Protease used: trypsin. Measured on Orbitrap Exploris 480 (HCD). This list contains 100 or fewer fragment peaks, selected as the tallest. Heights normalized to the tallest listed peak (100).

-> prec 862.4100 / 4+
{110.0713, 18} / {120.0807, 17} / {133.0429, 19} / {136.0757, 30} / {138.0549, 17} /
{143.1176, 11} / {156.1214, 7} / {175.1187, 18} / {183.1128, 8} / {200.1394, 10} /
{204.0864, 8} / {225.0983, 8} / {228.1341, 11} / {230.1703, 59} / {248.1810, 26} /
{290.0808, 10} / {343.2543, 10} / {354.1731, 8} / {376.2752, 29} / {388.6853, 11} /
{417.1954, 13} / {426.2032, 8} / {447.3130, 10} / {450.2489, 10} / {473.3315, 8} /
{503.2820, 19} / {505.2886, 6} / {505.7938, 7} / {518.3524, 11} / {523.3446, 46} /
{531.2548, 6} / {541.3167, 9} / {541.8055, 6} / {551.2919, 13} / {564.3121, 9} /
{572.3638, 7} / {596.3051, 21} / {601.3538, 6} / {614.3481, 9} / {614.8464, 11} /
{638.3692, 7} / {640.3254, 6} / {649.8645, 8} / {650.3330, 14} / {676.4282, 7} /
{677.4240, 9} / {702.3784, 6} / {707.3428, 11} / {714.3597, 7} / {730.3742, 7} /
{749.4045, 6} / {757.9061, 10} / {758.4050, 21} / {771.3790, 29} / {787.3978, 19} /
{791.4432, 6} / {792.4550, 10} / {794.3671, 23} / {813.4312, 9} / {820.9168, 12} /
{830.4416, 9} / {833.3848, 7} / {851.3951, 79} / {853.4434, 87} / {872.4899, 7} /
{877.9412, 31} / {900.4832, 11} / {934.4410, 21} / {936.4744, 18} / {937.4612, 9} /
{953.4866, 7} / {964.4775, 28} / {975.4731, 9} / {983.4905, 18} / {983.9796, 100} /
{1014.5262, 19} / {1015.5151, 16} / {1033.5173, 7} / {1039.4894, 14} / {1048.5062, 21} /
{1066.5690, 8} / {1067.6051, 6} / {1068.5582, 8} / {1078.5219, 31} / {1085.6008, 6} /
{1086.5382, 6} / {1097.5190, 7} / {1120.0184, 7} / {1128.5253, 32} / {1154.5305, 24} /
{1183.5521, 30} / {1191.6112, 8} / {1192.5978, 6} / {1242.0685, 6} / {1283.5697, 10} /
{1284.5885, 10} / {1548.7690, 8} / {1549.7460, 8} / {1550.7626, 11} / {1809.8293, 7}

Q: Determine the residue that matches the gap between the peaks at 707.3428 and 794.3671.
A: Delta = 87.0243; match: serine (S) (residue mass 87.0320).

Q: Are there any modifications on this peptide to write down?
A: Yes. Mods: a TMT 6/10/11-plex tag on the N-terminus, carbamidomethylation on C2, oxidation on M3, carbamidomethylation on C10, deamidation on N13 and a TMT 6/10/11-plex tag on K15.

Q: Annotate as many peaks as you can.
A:
  175.1187 y1 +R
  450.2489 y4 +GAF
  551.2919 y5 +T
  714.3597 y6 +Y
  771.3790 y7 +G
  934.4410 y8 +Y
  1097.5190 y9 +Y
  1154.5305 y10 +G
  1283.5697 y11 +E
  820.9168 y12++ +K(tmt)
  877.9412 y13++ +N
  983.9796 y15++ +PN(deam)
  1048.5062 y16++ +E
  1128.5253 y17++ +C(cam)
  1242.0685 y19++ +NL
  343.2543 b1 +(tmt)-L
  503.2820 b2 +C(cam)
  707.3428 b4 +M(ox)G
  794.3671 b5 +S
  851.3951 b6 +G
  964.4775 b7 +L
  1078.5219 b8 +N
  1191.6112 b9 +L
  975.4731 y15-NH3++
  1039.4894 y16-H2O++
  1120.0184 y17-NH3++
  730.3742 b5-CH4SO
  787.3978 b6-CH4SO
  833.3848 b6-H2O
  900.4832 b7-CH4SO
  1014.5262 b8-CH4SO
  200.1394 internal LN-CO
  228.1341 internal LN
  290.0808 internal C(cam)E
  601.3538 internal NK(tmt)E
  813.4312 internal PN(deam)NK(tmt)E
  120.0807 F immonium
  133.0429 C(cam) immonium
  136.0757 Y immonium
  230.1703 whole tag

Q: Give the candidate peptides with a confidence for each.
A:
  (tmt)-LC(cam)M(ox)GSGLNLC(cam)EPN(deam)NK(tmt)EGYYGYTGAFR: strong
  (tmt)-LC(cam)M(ox)GSGLNLC(cam)EPNN(deam)K(tmt)EGYYGYTGAFR: very weak
Same sequence; the site is what is uncertain.

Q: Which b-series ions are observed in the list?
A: b1, b2, b4, b5, b6, b7, b8 and b9.

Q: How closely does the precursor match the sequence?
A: The m/z should be 862.4109 in theory, so the error is -1.1 ppm.

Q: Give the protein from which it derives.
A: Serotransferrin (TF, P02787), residues 516 to 541.

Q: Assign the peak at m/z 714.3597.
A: Peak at m/z 714.3597, assigned y6: the last 6 residues (YTGAFR), charge 1+.